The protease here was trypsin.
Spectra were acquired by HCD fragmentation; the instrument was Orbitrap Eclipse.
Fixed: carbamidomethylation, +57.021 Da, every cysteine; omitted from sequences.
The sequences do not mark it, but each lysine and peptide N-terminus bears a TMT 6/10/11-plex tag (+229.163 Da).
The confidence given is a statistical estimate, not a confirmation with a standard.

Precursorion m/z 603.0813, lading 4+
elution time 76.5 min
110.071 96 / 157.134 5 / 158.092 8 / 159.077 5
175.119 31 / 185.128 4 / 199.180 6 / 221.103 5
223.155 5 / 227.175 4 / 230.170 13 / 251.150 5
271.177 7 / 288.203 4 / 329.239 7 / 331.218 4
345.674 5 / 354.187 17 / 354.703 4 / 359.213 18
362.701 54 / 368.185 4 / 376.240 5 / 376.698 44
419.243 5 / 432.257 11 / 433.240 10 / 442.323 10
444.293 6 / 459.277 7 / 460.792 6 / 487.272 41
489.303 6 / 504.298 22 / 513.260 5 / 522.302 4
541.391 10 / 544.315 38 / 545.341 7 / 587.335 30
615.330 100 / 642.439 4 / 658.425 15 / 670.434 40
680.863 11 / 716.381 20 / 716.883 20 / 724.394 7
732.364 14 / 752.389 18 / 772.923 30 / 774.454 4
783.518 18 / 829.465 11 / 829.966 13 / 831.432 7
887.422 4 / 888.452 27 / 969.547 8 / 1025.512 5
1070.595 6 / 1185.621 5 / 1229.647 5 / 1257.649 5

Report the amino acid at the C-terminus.
R, arginine.

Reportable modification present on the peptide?
No.

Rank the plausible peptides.
EQQHLLASADTGRDLTGVLR (0.99)

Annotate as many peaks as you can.
110.071 (immonium H) | 157.134 (internal LA-CO) | 158.092 (y1-NH3) | 159.077 (internal AS) | 175.119 (y1) | 185.128 (internal LA) | 199.180 (internal LL-CO) | 223.155 (internal HL-CO) | 227.175 (internal LL) | 230.170 (tag ion) | 251.150 (internal HL) | 271.177 (y2-NH3) | 288.203 (y2) | 331.218 (a1) | 359.213 (b1) | 368.185 (b4-NH3++) | 376.698 (b4++) | 433.240 (b5++) | 444.293 (y4) | 459.277 (a2) | 487.272 (b2) | 544.315 (y10++) | 545.341 (y5) | 587.335 (a3) | 615.330 (b3) | 658.425 (y6) | 680.863 (y13++) | 716.381 (y14++) | 716.883 (y14++ M+1) | 724.394 (a4) | 732.364 (b12-NH3++) | 752.389 (b4) | 772.923 (y15++) | 829.465 (y16++) | 829.966 (y16++ M+1) | 969.547 (y9-NH3) | 1070.595 (y10-NH3) | 1185.621 (y11-NH3)

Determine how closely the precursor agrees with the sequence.
The mass error is -0.6 ppm, as the calculated m/z is 603.0816.